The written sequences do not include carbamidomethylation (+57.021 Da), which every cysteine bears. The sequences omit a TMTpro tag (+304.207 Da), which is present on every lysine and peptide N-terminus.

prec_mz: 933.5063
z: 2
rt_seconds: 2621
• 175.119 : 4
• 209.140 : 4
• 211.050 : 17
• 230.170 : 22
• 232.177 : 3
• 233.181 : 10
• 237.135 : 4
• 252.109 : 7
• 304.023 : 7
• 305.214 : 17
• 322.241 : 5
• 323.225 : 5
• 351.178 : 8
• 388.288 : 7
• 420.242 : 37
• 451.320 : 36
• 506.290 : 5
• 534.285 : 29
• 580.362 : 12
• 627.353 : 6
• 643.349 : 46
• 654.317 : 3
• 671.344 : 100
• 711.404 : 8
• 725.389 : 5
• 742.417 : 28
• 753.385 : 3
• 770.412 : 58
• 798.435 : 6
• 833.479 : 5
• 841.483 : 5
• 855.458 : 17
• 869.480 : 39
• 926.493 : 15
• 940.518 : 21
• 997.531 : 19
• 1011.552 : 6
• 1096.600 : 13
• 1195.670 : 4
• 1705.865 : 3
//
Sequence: DNHVVAAGSMEK
Match confidence: 99%
Error: +1.0 ppm
Share of listed intensity explained: 84%
Backbone bonds with an ion: 11 of 11
Source protein: Nicotinate-nucleotide pyrophosphorylase [carboxylating] (Qprt, Q5I0M2)
Location: 172-183
Organism: Rattus norvegicus
Precursor neutral mass: 1864.998 Da
Order taken from the database: none
What each peak is: 209.140: int HV-CO; 237.135: int HV; 252.109: int NH; 305.214: cleaved tag; 351.178: int NHV; 420.242: b1; 451.320: y1; 534.285: b2; 580.362: y2; 643.349: a3; 654.317: b3-NH3; 671.344: b3; 711.404: y3; 742.417: a4; 753.385: b4-NH3; 770.412: b4; 798.435: y4; 841.483: a5; 855.458: y5; 869.480: b5; 926.493: y6; 940.518: b6; 997.531: y7; 1011.552: b7; 1096.600: y8; 1195.670: y9

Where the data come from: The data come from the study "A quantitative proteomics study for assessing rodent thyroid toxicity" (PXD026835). Sampled organism(s): Rattus norvegicus. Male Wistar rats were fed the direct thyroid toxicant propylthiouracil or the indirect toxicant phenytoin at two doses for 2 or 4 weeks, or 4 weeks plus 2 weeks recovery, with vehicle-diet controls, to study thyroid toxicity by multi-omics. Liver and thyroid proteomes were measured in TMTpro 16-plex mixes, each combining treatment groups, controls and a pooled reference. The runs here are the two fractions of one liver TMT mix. Sample details: strain: Wistar (RjHan:WI), male; material: liver; fraction: 1. The peptides result from digestion with trypsin. Fragment spectra were generated by HCD and measured on Q Exactive HF.